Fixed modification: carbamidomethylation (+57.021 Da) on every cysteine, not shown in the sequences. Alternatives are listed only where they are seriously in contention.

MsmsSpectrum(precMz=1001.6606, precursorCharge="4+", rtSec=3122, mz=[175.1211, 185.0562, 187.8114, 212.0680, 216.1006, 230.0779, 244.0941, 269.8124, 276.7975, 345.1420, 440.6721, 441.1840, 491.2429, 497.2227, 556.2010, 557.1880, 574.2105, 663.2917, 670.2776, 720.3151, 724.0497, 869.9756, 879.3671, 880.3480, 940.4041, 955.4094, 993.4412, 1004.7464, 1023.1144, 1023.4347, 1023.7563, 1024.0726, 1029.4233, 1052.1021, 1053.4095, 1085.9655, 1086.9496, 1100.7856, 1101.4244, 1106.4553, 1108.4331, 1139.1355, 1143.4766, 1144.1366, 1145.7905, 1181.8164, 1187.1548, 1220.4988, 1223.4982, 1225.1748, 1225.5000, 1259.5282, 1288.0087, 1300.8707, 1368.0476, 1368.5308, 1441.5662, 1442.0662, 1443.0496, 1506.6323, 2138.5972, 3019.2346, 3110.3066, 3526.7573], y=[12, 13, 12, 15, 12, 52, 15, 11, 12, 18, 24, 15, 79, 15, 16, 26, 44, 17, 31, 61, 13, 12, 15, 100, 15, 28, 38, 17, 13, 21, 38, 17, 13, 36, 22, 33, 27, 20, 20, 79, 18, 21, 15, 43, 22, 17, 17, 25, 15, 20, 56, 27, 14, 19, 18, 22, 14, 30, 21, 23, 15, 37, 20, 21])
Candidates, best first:
1) DNTNEIYSGKFCECDNFNCDRSNGLICGGN(+0.98)GVCR | 0.98
Elemental formula: C159H243N51O61S5
Explained intensity: 61%
Cleavages seen: 19 of 33
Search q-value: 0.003
Explained peaks: 880.35 is y8 | 1106.46 is y28^3+ | 491.24 is y4 | 720.32 is y7 | 1225.50 is y31^3+ M+1 | 230.08 is b2 | 574.21 is b5 | 1144.14 is y29^3+ | 993.44 is y9 | 1052.10 is y27^3+ | 1085.97 is y19^2+ | 670.28 is b6-NH3 | 1442.07 is y24^2+ M+1 | 955.41 is y17^2+ | 557.19 is b5-NH3 | 440.67 is y8^2+ | 1225.17 is y31^3+ | 1368.05 is y23^2+ | 345.14 is internal-TNE | 663.29 is y6 | 1187.15 is y30^3+ | 556.20 is b5-H2O | 212.07 is b2-H2O | 1223.50 is y21^2+ | 497.22 is y9^2+ | 1143.48 is y20^2+ | 244.09 is internal-NE | 1441.57 is y24^2+ | 1288.01 is y22^2+ | 216.10 is internal-NT | 175.12 is y1

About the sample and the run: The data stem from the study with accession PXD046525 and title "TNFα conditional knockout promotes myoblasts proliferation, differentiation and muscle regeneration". The origin of the sample is Mus musculus. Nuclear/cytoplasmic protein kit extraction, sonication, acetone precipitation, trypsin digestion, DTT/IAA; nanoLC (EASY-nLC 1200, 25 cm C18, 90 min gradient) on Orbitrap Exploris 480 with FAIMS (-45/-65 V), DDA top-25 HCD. Recorded for this sample: material: primary myoblasts; genotype: floxed control (Tnf flox); time: 2 days differentiation; extract: cytoplasmic protein fraction. The protease used was trypsin. Acquired on Orbitrap Exploris 480 with HCD.